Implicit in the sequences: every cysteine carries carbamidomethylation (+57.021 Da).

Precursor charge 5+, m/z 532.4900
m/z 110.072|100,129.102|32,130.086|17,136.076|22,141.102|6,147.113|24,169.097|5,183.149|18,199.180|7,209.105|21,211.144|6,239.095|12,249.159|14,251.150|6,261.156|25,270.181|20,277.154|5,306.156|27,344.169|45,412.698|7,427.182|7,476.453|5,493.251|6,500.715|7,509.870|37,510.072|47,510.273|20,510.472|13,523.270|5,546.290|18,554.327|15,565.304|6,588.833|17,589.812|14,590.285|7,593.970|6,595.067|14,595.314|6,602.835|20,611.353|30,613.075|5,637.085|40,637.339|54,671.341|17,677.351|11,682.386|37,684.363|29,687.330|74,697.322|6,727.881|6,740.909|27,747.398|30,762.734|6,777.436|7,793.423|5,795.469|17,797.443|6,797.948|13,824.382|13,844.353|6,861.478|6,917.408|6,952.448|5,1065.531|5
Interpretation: LPAHPLHISTHLYIIQHPAEENK
Certainty: 99%
Monoisotopic mass: 2657.4078 Da
Error: +2.2 ppm
Bond coverage: 14 of 22
Protein's organism: Homo sapiens
Observed mass: 2657.414 Da
Stretches of unproven order: A3-H4, P5-L6, H7-I8, S9-H11, P18-E21
Annotated peaks:
- imm(H), 110.07
- y1-H2O, 129.10
- y1-NH3, 130.09
- imm(Y), 136.08
- int(PA-CO), 141.10
- y1, 147.11
- int(PA), 169.10
- a2, 183.15
- int(AH), 209.11
- b2, 211.14
- int(LY-CO), 249.16
- int(LH), 251.15
- y2, 261.16
- int(LY), 277.15
- int(PAH), 306.16
- y6 2+, 344.17
- y7 2+, 412.70
- int(PAEE), 427.18
- y22 5+, 509.87
- y22 5+ isotope, 510.07
- y22 5+ 2nd isotope, 510.27
- y22 5+ 3rd isotope, 510.47
- y10 2+, 589.81
- y15 3+, 593.97
- b11 2+, 602.84
- y11 2+, 671.34
- y17 3+, 677.35
- y6, 687.33
- y12 2+, 727.88
- b13 2+, 740.91
- y19 3+, 747.40
- b14 2+, 797.44
- y7, 824.38
- y8, 952.45
- y9, 1065.53

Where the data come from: The sample was taken from Homo sapiens. The method of fragmentation was HCD.